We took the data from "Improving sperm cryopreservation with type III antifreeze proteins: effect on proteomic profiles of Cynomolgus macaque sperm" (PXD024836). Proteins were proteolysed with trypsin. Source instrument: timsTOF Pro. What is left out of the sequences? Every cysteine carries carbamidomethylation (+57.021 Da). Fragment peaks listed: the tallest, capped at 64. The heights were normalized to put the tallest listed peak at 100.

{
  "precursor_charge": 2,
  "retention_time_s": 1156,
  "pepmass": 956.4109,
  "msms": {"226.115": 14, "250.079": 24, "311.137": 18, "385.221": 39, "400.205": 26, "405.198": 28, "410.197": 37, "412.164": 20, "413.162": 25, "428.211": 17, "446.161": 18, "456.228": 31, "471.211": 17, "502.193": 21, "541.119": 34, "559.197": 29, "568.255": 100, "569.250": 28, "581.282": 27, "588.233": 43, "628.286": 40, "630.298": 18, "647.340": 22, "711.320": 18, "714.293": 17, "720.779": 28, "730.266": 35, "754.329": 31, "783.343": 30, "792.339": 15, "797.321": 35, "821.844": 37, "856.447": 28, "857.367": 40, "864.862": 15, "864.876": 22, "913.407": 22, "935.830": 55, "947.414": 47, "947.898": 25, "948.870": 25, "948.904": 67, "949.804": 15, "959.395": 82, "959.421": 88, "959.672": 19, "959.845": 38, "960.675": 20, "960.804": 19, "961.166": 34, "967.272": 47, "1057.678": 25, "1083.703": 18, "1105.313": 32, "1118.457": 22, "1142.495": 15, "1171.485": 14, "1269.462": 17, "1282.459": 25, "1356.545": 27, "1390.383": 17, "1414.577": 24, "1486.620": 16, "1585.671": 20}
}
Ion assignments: 311.14 [b4-H2O] | 405.20 [y3] | 410.20 [b5-H2O] | 428.21 [b5] | 568.26 [y4] | 628.29 [b7] | 783.34 [y6] | 792.34 [y13^2] | 947.41 [p-H2O^2] | 947.90 [p-NH3^2]
Top hit: SPGSVAENNLCSQYEEK
Match probability: 90%
Modifications: only the fixed ones
Theoretical neutral mass: 1910.8316 Da
Error: -12.7 ppm
Matched intensity: 19%
Backbone bonds with an ion: 6 of 16
Residues the ladder does not order: S1-S4, A6-E7, N8-C11, S12-Q13, E15-K17